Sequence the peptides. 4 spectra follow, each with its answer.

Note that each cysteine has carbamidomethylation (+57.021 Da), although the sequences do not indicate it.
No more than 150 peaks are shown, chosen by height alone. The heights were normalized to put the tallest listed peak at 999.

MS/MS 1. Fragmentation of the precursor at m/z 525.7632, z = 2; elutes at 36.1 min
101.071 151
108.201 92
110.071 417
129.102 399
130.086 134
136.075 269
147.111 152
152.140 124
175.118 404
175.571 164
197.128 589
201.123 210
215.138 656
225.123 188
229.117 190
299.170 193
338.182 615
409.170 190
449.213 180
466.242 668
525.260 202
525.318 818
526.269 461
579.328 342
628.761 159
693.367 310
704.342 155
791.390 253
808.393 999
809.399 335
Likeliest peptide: ELDNLQYR [99%]
Calculated mass: 1049.5142 Da
Explained peaks: imm. Q 101.07, imm. Y 136.08, y1 175.12, int(LD-CO) 201.12, a2 215.14, b2-H2O 225.12, int(LD) 229.12, y2 338.18, y3-NH3 449.21, y3 466.24, y4 579.33, y5 693.37, y6 808.39, y6 M+1 809.40

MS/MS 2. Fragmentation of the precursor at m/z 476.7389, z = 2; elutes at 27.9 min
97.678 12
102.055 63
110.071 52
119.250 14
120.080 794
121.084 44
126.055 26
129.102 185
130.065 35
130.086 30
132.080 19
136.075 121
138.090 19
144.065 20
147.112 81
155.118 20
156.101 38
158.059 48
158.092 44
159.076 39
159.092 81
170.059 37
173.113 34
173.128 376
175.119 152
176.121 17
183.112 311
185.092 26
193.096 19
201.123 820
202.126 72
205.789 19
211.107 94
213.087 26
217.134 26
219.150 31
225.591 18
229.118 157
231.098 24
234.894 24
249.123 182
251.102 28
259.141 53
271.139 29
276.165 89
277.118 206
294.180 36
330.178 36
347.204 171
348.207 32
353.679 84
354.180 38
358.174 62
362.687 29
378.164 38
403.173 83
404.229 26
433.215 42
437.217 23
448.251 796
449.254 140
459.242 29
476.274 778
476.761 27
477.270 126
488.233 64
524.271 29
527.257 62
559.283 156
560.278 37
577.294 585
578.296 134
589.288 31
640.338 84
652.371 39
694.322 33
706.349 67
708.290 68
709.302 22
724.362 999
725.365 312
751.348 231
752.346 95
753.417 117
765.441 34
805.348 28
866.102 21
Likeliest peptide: EVFETATR [99%]
Calculated mass: 951.4662 Da | Protein match: Rho-related GTP-binding protein RhoB (RHOB, P62745)
Explained peaks: a1 102.06, imm. F 120.08, imm. F M+1 121.08, y1-NH3 158.09, y1 175.12, y1 M+1 176.12, a2 201.12, a2 M+1 202.13, b2-H2O 211.11, int(ET-H2O) 213.09, b2 229.12, int(ET) 231.10, int(FE-CO) 249.12, y2-NH3 259.14, y2 276.17, int(FE) 277.12, y3-NH3 330.18, y3 347.20, y3 M+1 348.21, y6-H2O++ 353.68, y6-H2O++ M+1 354.18, b3-H2O 358.17, y6++ 362.69, int(FET) 378.16, y4 448.25, y4 M+1 449.25, y5-H2O 559.28, y5 577.29, y5 M+1 578.30, y6-H2O 706.35, y6 724.36, y6 M+1 725.37

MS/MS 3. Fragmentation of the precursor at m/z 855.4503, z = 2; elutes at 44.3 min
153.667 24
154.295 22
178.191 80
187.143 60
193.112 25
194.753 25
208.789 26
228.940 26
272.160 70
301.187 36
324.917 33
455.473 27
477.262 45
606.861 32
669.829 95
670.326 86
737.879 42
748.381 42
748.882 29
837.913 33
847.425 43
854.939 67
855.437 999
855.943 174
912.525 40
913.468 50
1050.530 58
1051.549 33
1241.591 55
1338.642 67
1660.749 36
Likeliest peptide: TLGLFQHHDAITGTAK [90%]
Calculated mass: 1708.8897 Da | Protein match: Alpha-mannosidase 2x (MAN2A2, P49641)
Explained peaks: a2 187.14, b3 272.16, y3-H2O 301.19, y5 477.26, b14-H2O++ 737.88, y14++ 748.38, y14++ M+1 748.88, y9 913.47, y10 1050.53

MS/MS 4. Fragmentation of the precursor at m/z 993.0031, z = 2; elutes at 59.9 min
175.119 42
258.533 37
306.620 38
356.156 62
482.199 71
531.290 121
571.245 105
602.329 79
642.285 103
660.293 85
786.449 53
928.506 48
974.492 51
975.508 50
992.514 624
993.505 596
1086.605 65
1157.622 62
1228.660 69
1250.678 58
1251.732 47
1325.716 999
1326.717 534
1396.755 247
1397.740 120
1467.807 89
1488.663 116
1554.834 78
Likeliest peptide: SGASGASAAPAASAAAALAPSATR [99%]
Calculated mass: 1983.9974 Da | Protein match: Centromere protein V (CENPV, Q7Z7K6)
Explained peaks: y1 175.12, y5 531.29, b8-H2O 571.25, y6 602.33, b9-H2O 642.29, b9 660.29, y8 786.45, y10 928.51, y12 1086.61, y13 1157.62, y14 1228.66, y15 1325.72, y15 M+1 1326.72, y16 1396.76, y17 1467.81, y18 1554.83

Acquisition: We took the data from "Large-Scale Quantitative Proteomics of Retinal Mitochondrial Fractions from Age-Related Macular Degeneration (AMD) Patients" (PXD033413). Material from Homo sapiens was analysed. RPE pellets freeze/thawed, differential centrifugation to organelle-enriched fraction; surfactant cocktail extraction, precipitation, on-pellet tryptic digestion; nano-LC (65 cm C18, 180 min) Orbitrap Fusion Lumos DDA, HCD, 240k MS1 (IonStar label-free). The protease here was trypsin. The peptides were measured on Orbitrap Fusion Lumos.